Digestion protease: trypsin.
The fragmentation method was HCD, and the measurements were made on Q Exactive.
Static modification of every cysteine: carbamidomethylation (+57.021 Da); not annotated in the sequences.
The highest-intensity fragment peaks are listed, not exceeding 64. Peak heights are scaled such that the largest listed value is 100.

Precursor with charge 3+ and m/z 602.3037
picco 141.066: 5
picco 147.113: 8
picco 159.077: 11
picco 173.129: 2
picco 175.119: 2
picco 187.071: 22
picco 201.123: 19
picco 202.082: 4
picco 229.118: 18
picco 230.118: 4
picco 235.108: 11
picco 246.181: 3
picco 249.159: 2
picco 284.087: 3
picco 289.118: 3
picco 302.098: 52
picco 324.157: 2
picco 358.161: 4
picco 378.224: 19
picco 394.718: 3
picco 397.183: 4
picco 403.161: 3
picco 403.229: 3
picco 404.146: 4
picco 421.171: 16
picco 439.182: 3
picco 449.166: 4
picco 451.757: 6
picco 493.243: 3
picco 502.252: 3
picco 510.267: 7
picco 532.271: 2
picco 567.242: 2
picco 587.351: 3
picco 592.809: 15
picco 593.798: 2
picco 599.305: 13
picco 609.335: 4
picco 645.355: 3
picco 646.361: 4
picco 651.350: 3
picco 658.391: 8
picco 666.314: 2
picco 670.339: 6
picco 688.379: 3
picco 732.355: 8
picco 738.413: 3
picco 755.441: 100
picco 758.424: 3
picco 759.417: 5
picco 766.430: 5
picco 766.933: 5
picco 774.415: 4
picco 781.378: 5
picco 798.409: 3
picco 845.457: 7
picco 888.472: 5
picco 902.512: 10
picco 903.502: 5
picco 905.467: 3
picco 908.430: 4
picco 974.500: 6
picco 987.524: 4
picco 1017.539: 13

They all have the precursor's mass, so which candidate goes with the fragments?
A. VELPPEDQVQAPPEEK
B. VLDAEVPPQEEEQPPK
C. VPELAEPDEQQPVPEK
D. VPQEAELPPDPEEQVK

It's A: VELPPEDQVQAPPEEK.

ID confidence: very strong, 99%
Annotation: 147.113 = y1+, 201.123 = a2+, 229.118 = b2+, 502.252 = y4+, 599.305 = y5+, 670.339 = y6+, 732.355 = y13++, 781.378 = y7-NH3+, 798.409 = y7+, 908.430 = b8+